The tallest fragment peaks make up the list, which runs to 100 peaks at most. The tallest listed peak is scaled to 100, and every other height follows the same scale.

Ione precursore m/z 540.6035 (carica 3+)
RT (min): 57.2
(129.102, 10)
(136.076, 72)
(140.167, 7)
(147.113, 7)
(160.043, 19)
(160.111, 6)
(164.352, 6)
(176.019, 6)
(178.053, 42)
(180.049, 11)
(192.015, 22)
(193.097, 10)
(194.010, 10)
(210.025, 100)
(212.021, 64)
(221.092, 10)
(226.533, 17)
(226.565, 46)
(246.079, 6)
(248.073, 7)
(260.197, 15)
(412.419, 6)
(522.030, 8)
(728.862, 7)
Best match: YGYEAGIKAYEDLK (prob. 90%)
Elemental formula: C75H110N16O24
Calculated mass: 1618.7879 Da
Error: +0.5 ppm
Share of listed intensity explained: 25%
Protein's organism: Fervidobacterium changbaicum
Observed mass: 1618.789 Da
Peak assignments: 129.102 y1-H2O | 136.076 Imm-Y | 147.113 y1 | 193.097 a2 | 221.092 b2 | 260.197 y2 | 728.862 y13++

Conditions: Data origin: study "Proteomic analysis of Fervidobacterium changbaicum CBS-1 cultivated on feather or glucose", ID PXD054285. The biological material was derived from Fervidobacterium changbaicum. The proteins underwent trypsin digestion. Which instrument? Orbitrap Exploris 480.